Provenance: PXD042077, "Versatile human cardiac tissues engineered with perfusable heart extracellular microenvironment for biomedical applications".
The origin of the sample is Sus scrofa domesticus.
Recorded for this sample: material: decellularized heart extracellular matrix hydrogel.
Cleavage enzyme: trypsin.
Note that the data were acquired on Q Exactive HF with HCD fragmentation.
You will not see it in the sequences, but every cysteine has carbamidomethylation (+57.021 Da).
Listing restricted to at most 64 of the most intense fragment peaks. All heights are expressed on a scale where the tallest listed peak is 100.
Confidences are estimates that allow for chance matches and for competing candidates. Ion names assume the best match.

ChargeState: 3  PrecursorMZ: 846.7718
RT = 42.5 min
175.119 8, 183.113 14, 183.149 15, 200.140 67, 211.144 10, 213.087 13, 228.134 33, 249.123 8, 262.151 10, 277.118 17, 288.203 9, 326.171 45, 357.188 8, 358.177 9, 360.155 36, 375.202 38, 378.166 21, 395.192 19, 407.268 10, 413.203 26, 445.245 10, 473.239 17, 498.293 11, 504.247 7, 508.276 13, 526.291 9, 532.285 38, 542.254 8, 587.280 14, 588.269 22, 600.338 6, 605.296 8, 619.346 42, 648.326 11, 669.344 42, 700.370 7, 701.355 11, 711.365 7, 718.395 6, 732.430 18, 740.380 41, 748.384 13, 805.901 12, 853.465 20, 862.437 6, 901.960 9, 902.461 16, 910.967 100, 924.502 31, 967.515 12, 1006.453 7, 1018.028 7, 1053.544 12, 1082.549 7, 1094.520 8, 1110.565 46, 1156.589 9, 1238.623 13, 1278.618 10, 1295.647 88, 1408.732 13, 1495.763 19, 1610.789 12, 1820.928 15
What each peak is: 175.12 y1 | 183.15 int(LP-CO) | 200.14 a2 | 211.14 int(LP) | 228.13 b2 | 249.12 int(FE-CO) | 262.15 y2 | 277.12 int(FE) | 326.17 y6-H2O 2+ | 357.19 b3-H2O | 358.18 b3-NH3 | 360.16 int(FET-H2O) | 375.20 b3 | 378.17 int(FET) | 413.20 int(PLDS) | 504.25 b4 | 526.29 int(PLDSI) | 532.29 y5 | 587.28 b5-H2O | 588.27 b5-NH3 | 605.30 b5 | 648.33 y13 2+ | 669.34 y6 | 700.37 b6-H2O | 701.36 b6-NH3 | 740.38 y7 | 748.38 y15 2+ | 805.90 y16 2+ | 853.47 y8 | 862.44 y17 2+ | 901.96 y18-H2O 2+ | 902.46 y18-NH3 2+ | 910.97 y18 2+ | 924.50 y9 | 967.52 y19 2+ | 1018.03 y20 2+ | 1053.54 y10 | 1082.55 y21 2+ | 1110.57 y11 | 1238.62 y12 | 1278.62 y13-NH3 | 1295.65 y13 | 1408.73 y14 | 1495.76 y15 | 1610.79 y16 | 1820.93 y18
Assignment: NLFETLPLDSIGQGEALAHGNVSR
Match confidence: 99%
Chemical formula: C110H176N32O37
Monoisotopic mass: 2537.2874 Da
Source protein: Xin actin binding repeat containing 1 (XIRP1, A0A8D1GT57)
Residues: 469-492
Species: Sus scrofa